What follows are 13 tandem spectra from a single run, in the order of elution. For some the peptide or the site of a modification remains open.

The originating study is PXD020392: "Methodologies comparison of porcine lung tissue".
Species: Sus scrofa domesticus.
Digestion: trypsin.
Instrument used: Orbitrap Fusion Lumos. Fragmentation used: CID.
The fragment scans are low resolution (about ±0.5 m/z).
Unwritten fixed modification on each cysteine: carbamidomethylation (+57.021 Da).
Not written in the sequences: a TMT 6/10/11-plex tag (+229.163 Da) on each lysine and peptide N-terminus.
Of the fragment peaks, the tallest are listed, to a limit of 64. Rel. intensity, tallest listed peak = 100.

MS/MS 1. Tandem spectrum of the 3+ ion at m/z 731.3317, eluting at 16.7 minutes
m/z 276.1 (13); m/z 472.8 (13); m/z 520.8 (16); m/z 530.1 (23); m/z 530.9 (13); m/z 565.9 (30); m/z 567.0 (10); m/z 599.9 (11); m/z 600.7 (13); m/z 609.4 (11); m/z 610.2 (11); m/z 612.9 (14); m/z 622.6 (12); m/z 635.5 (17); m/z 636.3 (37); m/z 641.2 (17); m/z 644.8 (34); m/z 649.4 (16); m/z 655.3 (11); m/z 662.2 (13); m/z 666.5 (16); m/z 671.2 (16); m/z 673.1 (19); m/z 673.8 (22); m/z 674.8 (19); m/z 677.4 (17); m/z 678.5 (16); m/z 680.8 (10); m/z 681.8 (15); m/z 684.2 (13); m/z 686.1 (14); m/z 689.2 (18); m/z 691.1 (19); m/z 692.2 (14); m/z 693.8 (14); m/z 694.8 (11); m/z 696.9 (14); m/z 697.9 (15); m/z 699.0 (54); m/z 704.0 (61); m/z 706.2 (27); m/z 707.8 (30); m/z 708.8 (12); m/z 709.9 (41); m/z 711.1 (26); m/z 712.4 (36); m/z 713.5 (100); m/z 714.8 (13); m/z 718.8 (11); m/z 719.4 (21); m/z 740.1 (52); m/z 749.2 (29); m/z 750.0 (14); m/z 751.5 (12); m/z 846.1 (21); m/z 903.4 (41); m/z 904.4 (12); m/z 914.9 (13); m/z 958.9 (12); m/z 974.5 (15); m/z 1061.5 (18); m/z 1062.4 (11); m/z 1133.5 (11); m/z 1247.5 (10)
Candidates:
- AEHM[Oxidation]ETN[Deamidated]ASAGPSPSSDTR selected as M+1 - probable
Calculated mass: 2189.9698 Da; Order taken from the database: A1-T6, N7-A8, G11-P12, P14-D17, T18-R19
Annotation:
903.4: y9+
644.8: b10++
565.9: b8++
749.2: y7+
1061.5: y11+
974.5: y10+
472.8: b6++
662.2: y6+
276.1: y2+
904.4: y9+ 13C
1062.4: y11+ 13C
609.4: b9++
1247.5: y13+

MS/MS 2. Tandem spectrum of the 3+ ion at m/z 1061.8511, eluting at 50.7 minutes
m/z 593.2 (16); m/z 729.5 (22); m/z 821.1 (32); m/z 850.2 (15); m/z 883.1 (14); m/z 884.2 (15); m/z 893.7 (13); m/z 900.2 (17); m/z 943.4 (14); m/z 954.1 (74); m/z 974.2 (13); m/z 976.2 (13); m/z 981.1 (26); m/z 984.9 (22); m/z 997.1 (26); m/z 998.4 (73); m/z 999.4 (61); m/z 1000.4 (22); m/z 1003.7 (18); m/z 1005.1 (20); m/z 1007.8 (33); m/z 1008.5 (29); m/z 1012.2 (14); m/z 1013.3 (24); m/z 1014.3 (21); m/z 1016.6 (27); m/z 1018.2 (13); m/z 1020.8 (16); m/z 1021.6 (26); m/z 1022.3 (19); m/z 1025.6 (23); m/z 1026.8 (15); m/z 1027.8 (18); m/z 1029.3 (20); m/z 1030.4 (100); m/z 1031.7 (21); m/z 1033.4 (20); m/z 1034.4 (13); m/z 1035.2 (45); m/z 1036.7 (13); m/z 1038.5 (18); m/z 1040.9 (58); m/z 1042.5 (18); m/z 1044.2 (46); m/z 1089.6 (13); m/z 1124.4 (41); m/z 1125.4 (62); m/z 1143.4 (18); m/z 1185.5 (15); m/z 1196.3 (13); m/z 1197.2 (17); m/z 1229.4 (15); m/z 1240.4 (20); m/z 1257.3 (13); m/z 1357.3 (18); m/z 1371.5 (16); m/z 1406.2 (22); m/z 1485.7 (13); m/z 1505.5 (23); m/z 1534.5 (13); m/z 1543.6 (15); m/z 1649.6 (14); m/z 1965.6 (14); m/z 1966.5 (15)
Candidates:
- EEPQCAQLAAASGPSPGAGMDGP[Oxidation]GASAVVVR selected as M+1 - outside chance
- EEPQCAQLAAASGPSP[Oxidation]GAGMDGPGASAVVVR selected as M+1 - outside chance
- EEPQCAQLAAASGPSPGAGM[Oxidation]DGPGASAVVVR selected as M+1 - outside chance
Annotation for the first candidate:
821.1: y18++
1025.6: y11-H2O+
1005.1: b19++
1543.6: y17+
1185.5: b8+
1026.8: y11-H2O+ 13C
1485.7: b12+

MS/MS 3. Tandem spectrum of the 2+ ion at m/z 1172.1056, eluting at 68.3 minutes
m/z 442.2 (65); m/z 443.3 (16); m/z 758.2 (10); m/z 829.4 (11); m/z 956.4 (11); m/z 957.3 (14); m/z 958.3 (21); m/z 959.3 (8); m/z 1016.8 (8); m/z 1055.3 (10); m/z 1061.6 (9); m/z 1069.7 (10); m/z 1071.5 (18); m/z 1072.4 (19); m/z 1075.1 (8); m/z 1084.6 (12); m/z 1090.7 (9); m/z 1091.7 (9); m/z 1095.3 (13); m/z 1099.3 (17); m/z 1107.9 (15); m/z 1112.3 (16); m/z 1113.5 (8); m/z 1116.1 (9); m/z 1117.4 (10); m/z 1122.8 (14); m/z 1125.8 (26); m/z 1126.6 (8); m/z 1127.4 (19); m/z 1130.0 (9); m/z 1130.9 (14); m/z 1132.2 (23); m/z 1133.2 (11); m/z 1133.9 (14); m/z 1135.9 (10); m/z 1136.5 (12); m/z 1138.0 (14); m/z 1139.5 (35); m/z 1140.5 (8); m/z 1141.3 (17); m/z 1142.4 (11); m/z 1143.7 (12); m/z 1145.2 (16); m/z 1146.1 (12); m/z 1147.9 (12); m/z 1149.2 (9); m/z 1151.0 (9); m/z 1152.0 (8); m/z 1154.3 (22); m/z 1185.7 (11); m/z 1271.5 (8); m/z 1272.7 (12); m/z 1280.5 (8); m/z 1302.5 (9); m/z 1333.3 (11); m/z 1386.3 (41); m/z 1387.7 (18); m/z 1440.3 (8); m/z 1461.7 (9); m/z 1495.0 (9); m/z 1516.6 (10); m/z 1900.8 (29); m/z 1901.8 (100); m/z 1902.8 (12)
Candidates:
- IAQSEAELISDEAQADPGLR selected as M+1 - favoured
- IAQ[Deamidated]SEAELISDEAQADPGLR - outside chance
Annotation for the first candidate:
442.2: y4+
1900.8: b16+
958.3: b7+
1071.5: b8+ or y10+
443.3: y4+ 13C
956.4: y9+
829.4: b6+
758.2: b5+
1271.5: y12+ or b10+
959.3: b7+ 13C

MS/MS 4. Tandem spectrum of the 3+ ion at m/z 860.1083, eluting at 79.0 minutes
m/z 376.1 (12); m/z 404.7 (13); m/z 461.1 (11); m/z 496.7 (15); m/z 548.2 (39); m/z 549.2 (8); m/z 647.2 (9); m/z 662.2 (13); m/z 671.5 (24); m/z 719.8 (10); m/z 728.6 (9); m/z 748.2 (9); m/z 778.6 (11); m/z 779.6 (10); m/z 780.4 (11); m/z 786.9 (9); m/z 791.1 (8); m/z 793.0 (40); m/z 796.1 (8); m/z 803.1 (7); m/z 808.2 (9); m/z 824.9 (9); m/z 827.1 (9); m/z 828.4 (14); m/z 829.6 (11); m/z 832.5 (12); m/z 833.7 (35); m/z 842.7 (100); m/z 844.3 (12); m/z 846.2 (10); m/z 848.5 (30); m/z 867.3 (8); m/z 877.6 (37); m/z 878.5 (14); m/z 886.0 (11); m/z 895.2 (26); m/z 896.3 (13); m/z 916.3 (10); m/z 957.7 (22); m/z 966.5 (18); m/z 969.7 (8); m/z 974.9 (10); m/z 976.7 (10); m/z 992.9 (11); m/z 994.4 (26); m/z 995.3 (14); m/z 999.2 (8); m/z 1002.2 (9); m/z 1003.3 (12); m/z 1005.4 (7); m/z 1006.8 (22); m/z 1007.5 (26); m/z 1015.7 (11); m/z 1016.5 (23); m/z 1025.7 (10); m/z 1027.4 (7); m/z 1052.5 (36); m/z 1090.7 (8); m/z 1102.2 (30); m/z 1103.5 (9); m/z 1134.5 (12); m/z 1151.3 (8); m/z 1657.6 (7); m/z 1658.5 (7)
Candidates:
- AELQHIATN[Deamidated]DNFVFTVPEFR - favoured
- AELQHIATNDN[Deamidated]FVFTVPEFR - outside chance
Annotation for the first candidate:
842.7: b13++
793.0: b12++
548.2: y4+
833.7: b13-H2O++ or b13-NH3++
895.2: y7+
994.4: y8+
671.5: b4+
1016.5: b16++
966.5: b15++
496.7: b7++
995.3: y8+ 13C
896.3: y7+ 13C
662.2: b10++
404.7: b5++
886.0: y15++
780.4: a5+
461.1: b6++
916.3: b14++
719.8: b11++
748.2: y6+
808.2: b5+
647.2: y5+
549.2: y4+ 13C
1658.5: y14+ 13C
1657.6: y14+

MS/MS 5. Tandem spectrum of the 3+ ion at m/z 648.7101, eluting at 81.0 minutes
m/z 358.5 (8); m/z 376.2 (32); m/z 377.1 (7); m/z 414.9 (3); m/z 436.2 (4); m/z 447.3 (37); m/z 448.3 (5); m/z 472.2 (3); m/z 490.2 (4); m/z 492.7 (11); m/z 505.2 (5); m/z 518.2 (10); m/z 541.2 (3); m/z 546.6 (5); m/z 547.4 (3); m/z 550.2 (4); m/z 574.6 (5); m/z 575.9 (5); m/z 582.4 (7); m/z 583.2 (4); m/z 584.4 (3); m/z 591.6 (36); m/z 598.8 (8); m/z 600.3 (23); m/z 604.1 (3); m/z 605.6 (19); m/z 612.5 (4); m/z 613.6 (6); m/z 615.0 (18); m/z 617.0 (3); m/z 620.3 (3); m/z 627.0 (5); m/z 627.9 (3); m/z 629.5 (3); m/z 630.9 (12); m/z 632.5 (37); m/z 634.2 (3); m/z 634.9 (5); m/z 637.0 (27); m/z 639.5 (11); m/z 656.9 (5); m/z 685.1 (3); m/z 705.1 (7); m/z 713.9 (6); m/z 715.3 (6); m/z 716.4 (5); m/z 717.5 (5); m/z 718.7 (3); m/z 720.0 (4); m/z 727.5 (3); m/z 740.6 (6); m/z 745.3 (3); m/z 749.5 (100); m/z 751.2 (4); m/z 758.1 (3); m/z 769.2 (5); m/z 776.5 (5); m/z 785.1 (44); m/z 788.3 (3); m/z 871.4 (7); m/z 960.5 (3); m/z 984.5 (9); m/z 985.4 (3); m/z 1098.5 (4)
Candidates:
- NN[Deamidated]LGELINTLNAAK - uncertain
- N[Deamidated]NLGELINTLNAAK - uncertain
Annotation for the first candidate:
749.5: b12++
785.1: b13++
447.3: y2+
632.5: y4+
591.6: b9-H2O++
376.2: y1+
600.3: b9++
492.7: b7++
518.2: y3+
984.5: b7+
871.4: b6+
377.1: y1+ 13C
448.3: y2+ 13C
1098.5: b8+
960.5: y7+
985.4: b7+ 13C

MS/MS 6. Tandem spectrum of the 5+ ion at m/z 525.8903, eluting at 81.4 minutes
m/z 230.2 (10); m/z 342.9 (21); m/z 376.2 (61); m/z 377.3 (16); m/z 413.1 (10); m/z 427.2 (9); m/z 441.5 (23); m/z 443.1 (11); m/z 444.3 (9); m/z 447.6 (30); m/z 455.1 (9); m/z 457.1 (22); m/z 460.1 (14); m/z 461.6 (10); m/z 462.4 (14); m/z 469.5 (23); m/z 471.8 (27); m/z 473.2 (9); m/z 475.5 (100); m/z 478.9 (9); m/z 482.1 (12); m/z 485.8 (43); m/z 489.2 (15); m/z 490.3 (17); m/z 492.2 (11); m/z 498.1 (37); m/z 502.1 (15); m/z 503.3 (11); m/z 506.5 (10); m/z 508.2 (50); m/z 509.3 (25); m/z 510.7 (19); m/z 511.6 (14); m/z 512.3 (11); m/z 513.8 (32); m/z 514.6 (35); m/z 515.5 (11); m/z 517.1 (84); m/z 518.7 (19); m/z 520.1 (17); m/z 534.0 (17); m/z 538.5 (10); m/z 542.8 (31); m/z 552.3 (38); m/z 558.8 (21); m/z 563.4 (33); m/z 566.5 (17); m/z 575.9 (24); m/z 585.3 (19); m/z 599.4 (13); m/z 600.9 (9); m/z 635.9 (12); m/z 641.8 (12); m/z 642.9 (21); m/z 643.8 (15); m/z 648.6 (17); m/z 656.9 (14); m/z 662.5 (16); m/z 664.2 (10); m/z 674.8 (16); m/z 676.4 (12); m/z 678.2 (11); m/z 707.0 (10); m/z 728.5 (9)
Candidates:
- EILVGDVGQTVDDPYATFVK selected as M+1 - outside chance
Annotation:
475.5: y2+
376.2: y1+
585.3: b3+
377.3: y1+ 13C
728.5: b12++

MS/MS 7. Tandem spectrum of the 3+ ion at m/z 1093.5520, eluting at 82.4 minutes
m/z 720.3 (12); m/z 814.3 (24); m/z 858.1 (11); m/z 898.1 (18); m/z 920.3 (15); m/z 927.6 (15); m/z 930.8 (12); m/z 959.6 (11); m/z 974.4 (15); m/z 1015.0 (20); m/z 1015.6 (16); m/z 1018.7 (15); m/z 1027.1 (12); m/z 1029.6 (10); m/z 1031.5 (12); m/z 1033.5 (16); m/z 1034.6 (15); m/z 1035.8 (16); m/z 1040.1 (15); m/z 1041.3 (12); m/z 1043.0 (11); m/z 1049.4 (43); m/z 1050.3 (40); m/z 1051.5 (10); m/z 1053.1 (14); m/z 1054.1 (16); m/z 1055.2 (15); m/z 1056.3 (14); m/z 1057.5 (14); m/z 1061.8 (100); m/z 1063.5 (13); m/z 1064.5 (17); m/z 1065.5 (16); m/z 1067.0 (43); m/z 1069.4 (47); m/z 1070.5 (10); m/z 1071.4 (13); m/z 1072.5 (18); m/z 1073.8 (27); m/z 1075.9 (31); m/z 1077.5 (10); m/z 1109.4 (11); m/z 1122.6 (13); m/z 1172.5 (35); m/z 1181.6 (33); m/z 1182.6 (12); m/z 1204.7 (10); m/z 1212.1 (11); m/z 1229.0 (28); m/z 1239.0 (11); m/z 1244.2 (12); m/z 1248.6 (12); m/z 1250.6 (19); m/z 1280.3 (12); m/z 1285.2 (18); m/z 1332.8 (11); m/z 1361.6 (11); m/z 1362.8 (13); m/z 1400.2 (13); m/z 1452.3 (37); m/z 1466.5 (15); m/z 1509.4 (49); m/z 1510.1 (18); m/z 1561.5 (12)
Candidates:
- VLYDAEISQIHQSVTDTN[Deamidated]VILSMDNSR - uncertain
- VLYDAEISQIHQSVTDTNVILSMDN[Deamidated]SR - uncertain
Annotation for the first candidate:
1509.4: b25++
1452.3: b24++
1172.5: b19++
1015.0: b16++
1250.6: y11+
1033.5: b7+
720.3: b4+
1248.6: b9+
1280.3: y23++
1361.6: b10+
959.6: y17++

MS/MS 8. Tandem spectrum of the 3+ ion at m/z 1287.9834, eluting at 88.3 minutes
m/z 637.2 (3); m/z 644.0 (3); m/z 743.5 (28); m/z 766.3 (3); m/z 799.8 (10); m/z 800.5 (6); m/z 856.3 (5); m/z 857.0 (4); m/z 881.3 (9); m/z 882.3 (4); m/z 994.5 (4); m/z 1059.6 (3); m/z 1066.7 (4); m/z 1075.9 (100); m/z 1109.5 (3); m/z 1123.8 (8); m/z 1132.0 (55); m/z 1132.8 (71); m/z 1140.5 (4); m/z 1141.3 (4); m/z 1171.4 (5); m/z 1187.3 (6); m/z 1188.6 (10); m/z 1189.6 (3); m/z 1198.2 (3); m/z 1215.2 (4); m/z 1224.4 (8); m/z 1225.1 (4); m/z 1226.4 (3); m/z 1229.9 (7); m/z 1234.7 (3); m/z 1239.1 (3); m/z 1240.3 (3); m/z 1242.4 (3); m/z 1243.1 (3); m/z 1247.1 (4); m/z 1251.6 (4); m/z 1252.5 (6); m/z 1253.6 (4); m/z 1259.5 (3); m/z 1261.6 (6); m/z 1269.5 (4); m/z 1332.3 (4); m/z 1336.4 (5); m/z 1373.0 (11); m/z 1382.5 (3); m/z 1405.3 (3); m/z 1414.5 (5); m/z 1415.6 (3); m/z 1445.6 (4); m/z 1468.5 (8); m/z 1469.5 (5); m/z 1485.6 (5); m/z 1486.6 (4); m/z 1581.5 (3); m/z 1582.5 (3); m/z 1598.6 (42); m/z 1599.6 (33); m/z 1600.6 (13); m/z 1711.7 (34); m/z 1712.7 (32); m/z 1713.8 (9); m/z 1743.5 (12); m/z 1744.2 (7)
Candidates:
- AGTQELDDQVQAILPDEQVLSEEEIDENFK selected as M+1 - probable
Calculated mass: 3859.9257 Da; Order taken from the database: A1-Q11, P15-V19, S21-E22, N28-K30
Annotation:
1075.9: y16++
1132.0: y17++
1598.6: b13+
1711.7: b14+
1599.6: b13+ 13C
1712.7: b14+ 13C
743.5: b12++
1743.5: b29++ or y28-H2O++
1188.6: y18++
799.8: b13++
881.3: y5+
1468.5: y10+
1252.5: y8+
1485.6: b12+
1414.5: b11+
1469.5: y10+ 13C
1253.6: y8+ 13C
1140.5: b19++
882.3: y5+ 13C
1486.6: b12+ 13C
1269.5: b10-NH3+
994.5: y6+
637.2: y3+
1415.6: b11+ 13C
766.3: y4+

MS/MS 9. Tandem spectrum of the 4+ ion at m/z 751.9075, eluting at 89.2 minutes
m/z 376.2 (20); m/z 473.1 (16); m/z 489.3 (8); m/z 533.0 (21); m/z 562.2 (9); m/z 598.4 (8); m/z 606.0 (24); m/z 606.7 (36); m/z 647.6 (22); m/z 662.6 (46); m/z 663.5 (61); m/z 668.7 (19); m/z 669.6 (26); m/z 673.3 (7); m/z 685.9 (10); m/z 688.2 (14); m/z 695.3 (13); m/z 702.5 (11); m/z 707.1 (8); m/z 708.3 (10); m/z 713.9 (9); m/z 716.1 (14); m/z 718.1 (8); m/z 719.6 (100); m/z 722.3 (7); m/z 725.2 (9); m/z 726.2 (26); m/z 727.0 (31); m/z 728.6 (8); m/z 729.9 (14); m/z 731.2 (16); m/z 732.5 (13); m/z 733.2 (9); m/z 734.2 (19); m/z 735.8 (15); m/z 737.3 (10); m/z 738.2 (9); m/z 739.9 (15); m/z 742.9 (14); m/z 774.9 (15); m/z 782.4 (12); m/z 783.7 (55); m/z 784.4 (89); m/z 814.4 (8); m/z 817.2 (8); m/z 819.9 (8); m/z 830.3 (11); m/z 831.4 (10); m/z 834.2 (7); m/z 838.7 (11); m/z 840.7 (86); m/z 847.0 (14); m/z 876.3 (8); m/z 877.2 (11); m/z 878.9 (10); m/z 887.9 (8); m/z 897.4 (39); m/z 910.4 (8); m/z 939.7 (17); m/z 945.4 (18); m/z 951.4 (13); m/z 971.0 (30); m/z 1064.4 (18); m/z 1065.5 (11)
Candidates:
- AVYSDADIFLLDDPLSAVDAHVAK selected as M+1 - probable
Calculated mass: 3002.6006 Da; Order taken from the database: A1-D7, D12-L15, S16-A23
Annotation:
719.6: b11++
840.7: y14++
783.7: y13++
897.4: y15++
376.2: y1+
1064.4: b8+
939.7: b15++
951.4: b7+
1065.5: b8+ 13C
887.9: y15-H2O++

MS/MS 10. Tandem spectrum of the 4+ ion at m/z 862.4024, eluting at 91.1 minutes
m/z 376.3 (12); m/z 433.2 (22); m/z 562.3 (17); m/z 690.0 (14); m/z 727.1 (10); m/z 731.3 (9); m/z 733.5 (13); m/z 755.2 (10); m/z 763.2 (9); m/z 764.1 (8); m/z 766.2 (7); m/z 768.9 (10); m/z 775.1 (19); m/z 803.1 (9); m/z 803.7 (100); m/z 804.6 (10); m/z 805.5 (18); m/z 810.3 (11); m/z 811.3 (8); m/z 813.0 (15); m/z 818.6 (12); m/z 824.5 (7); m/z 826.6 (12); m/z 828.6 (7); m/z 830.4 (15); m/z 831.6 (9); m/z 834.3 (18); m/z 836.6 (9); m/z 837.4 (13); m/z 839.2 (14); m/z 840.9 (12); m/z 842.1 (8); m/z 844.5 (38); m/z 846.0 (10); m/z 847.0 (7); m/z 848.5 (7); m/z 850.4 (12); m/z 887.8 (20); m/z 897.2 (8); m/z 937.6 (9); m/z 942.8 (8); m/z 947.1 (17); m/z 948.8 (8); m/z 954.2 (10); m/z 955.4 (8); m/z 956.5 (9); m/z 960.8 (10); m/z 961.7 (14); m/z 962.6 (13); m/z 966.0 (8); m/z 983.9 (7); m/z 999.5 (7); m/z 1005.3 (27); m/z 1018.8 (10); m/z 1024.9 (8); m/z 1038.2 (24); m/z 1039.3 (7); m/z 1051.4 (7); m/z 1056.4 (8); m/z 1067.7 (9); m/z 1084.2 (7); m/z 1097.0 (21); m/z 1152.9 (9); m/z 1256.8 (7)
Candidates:
- NSMTFSGPVEDMFGYTVQQYENEEGK selected as M+1 - favoured
- N[Deamidated]SMTFSGPVEDMFGYTVQQYENEEGK - outside chance
Annotation for the first candidate:
1038.2: b17-H2O++
433.2: y2+
805.5: y5+
562.3: y3+ or b3+
947.1: b15++
376.3: y1+
960.8: y14++
1051.4: b8+
1256.8: b20++
1084.2: y16++

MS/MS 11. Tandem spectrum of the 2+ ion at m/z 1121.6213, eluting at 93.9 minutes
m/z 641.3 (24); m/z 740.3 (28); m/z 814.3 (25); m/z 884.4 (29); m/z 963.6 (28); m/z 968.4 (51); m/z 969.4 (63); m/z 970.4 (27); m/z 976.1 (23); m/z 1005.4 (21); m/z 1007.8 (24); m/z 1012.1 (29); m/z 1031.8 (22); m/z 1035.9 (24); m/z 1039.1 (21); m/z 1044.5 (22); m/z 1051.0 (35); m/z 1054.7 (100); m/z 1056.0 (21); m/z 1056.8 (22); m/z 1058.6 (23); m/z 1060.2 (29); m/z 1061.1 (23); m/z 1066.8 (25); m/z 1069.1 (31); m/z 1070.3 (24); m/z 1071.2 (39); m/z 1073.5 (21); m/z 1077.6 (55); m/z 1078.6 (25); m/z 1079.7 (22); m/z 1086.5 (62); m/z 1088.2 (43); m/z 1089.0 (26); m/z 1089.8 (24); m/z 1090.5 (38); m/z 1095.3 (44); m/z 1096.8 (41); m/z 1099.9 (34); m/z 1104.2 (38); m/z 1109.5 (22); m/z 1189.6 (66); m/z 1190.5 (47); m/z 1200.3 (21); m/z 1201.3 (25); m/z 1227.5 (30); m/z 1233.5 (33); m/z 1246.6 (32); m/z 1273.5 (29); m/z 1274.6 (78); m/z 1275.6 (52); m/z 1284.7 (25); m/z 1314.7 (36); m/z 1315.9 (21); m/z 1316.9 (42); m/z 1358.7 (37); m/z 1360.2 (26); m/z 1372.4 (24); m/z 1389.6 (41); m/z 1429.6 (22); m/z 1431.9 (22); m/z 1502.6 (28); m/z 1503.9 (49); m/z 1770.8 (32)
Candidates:
- ENPAVIDFELAPITDLVR selected as M+1 - outside chance
- ARALVAFQRGEYAELYR - outside chance
Annotation for the first candidate:
968.4: b7+
1227.5: b9-NH3+
884.4: y8+
1273.5: y11+
740.3: b5+
641.3: b4+

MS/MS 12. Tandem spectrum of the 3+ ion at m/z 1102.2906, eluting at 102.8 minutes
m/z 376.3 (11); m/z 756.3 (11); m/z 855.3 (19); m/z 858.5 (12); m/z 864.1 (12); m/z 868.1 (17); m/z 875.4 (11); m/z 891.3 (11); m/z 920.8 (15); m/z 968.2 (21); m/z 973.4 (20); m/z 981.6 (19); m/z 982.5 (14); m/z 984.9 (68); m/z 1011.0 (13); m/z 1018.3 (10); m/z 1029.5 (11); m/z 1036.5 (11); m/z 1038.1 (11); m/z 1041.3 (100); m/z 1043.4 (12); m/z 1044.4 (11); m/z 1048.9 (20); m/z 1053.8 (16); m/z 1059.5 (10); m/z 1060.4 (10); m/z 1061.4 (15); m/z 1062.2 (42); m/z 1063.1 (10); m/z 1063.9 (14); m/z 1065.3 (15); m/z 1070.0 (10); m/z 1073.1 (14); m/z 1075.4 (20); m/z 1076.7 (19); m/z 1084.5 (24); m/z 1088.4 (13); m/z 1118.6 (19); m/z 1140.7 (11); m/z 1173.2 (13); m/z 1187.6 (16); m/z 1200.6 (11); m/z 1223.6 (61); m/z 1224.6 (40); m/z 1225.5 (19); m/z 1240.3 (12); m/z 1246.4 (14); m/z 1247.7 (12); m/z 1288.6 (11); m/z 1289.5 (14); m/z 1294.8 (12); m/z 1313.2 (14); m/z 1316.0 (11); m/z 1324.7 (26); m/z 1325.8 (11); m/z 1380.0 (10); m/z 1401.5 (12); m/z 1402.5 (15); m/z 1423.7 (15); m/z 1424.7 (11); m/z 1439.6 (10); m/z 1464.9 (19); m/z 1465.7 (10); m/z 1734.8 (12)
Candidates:
- EVANLVQDTLGSLPTIVHVDDALQAVK selected as M+1 - secure
Calculated mass: 3302.8492 Da; Order taken from the database: E1-L5, Q7-G11, S12-L13, P14-I16, A22-L23, Q24-V26
Annotation:
1223.6: b21++
1324.7: y10+
968.2: y16++
973.4: y7+
1464.9: b26++
855.3: b6+
981.6: b17-H2O++
868.1: y14++
1187.6: y9+
1423.7: y11+
1088.4: y8+
1734.8: y14+
858.5: y6+
1325.8: y10+ 13C
875.4: b15-H2O++
1316.0: b23++
1424.7: y11+ 13C
756.3: b5+
376.3: y1+
1059.5: b18++
1439.6: b12-NH3+

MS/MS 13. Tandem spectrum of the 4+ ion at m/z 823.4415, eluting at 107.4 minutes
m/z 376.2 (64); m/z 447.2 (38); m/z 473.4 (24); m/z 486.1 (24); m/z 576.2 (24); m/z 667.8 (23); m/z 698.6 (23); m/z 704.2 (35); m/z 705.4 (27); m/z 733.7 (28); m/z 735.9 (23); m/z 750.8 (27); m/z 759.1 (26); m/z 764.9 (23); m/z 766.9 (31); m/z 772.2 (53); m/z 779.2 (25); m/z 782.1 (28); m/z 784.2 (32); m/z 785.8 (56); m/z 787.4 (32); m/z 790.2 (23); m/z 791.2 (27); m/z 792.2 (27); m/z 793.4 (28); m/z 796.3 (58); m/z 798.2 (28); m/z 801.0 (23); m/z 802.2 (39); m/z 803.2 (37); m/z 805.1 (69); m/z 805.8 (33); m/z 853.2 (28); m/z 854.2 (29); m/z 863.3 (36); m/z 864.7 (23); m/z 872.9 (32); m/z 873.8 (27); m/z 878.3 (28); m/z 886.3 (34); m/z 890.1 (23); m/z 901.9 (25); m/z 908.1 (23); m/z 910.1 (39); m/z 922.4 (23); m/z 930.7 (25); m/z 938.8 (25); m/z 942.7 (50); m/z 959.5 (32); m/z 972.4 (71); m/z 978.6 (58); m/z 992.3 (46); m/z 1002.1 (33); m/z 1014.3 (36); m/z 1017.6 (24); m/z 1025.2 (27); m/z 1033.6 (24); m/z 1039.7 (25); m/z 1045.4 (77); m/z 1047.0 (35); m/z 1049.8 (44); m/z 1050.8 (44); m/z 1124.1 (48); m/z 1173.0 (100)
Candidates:
- IAAQLQGIEADMLDQEAAFVQIQ[Deamidated]EAK selected as M+1 - uncertain
- IAAQLQGIEADMLDQEAAFVQ[Deamidated]IQEAK selected as M+1 - outside chance
- IAAQLQGIEADMLDQ[Deamidated]EAAFVQIQEAK selected as M+1 - outside chance
- IAAQLQGIEADMLDQEAAFVQIQEAK selected as M+2 - outside chance
Annotation for the first candidate:
1173.0: b20++
1045.4: y7+
376.2: y1+
978.6: b16++
1049.8: b18++
447.2: y2+
1014.3: b17++
854.2: y13++ or b6+
792.2: b13++
576.2: y3+
1033.6: y16++
667.8: y10++